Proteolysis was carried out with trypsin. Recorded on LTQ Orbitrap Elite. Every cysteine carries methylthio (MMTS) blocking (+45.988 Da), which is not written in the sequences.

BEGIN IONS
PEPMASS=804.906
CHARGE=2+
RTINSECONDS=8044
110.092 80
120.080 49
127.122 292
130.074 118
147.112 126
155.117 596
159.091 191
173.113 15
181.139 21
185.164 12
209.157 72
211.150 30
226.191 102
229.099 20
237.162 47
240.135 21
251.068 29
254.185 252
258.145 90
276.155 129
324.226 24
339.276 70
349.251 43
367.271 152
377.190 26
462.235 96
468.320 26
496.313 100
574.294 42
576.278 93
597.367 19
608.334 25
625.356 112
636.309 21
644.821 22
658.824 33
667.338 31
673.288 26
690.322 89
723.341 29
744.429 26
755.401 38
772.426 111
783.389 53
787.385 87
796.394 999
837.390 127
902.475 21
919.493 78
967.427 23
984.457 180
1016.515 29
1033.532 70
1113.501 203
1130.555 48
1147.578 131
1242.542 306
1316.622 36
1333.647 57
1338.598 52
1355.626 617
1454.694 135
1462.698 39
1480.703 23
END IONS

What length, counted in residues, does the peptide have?
A total of 12 residues.

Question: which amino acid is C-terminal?
Lysine, symbol K.

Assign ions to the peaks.
147.112 is y1+, 276.155 is y2+, 462.235 is y3+, 576.278 is y4+, 690.322 is y5+, 837.390 is y6+, 984.457 is y7+, 1113.501 is y8+, 1242.542 is y9+, 1355.626 is y10+, 1454.694 is y11+, 155.117 is b1+, 254.185 is b2+, 367.271 is b3+, 496.313 is b4+, 625.356 is b5+, 772.426 is b6+, 919.493 is b7+, 1033.532 is b8+, 1147.578 is b9+, 574.294 is b9++, 1333.647 is b10+, 667.338 is b10++, 1462.698 is b11+, 258.145 is y2-H2O+, 673.288 is y5-NH3+, 967.427 is y7-NH3+, 1338.598 is y10-NH3+, 237.162 is b2-NH3+, 608.334 is b5-NH3+, 755.401 is b6-NH3+, 1016.515 is b8-NH3+, 1130.555 is b9-NH3+, 1316.622 is b10-NH3+, 658.824 is b10-NH3++, 723.341 is b11-NH3++, 127.122 is a1+, 226.191 is a2+, 339.276 is a3+, 468.320 is a4+, 744.429 is a6+, 796.394 is p-NH3++, 120.080 is F immonium, 159.091 is W immonium

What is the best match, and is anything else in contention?
#1 [Delta:H(2)C(2)]-KVIEEFFNNWEK (good)

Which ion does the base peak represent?
The m/z 796.394 peak is p-NH3++, meaning the whole peptide after loss of ammonia.

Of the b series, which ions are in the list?
b1, b2, b3, b4, b5, b6, b7, b8, b9, b10 and b11.